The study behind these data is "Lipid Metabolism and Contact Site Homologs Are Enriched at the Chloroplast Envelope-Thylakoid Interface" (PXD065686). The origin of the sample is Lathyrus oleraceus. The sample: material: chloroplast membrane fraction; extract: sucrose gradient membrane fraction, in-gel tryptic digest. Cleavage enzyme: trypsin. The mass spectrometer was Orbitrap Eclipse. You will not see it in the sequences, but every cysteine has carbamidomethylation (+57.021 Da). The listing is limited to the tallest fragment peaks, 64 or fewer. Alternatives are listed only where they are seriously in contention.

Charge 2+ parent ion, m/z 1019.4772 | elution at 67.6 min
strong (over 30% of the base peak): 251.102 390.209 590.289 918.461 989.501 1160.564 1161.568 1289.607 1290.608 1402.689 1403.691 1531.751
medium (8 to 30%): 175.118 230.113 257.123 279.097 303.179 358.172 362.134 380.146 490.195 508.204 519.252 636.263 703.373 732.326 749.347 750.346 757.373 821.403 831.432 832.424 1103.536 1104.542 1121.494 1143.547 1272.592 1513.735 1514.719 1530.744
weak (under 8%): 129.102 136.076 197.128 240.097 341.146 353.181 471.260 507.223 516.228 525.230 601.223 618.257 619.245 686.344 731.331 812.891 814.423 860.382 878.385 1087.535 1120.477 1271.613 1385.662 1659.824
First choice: DYTQQLEGNASQIAESQR
Reliability: 0.99
Elemental formula: C83H132N26O34
Theoretical neutral mass: 2036.9399 Da
Mass error: -0.0 ppm
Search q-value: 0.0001
From protein: Uncharacterized protein (KIW84_010008, A0A9D4YK10)
Species: Pisum sativum
Measured neutral mass: 2036.940 Da
Order not shown by the fragments: D1-Y2
What each peak is:
- 175.12: y1
- 303.18: y2
- 390.21: y3
- 519.25: y4
- 590.29: y5
- 703.37: y6
- 831.43: y7
- 918.46: y8
- 989.50: y9
- 1103.54: y10
- 1160.56: y11
- 1289.61: y12
- 1402.69: y13
- 1530.74: y14
- 279.10: b2
- 380.15: b3
- 508.20: b4
- 636.26: b5
- 749.35: b6
- 878.39: b7
- 1120.48: b10
- 686.34: y6-NH3
- 1143.55: y11-NH3
- 1271.61: y12-H2O
- 1272.59: y12-NH3
- 1385.66: y13-NH3
- 1513.74: y14-NH3
- 757.37: y14-NH3++
- 821.40: y15-NH3++
- 362.13: b3-H2O
- 490.20: b4-H2O
- 618.26: b5-H2O
- 731.33: b6-H2O
- 732.33: b6-NH3
- 860.38: b7-H2O
- 251.10: a2
- 230.11: internal-TQ
- 257.12: internal-QQ
- 358.17: internal-TQQ
- 136.08: immonium Y
- 1104.54: y10 13C
- 1161.57: y11 13C
- 1290.61: y12 13C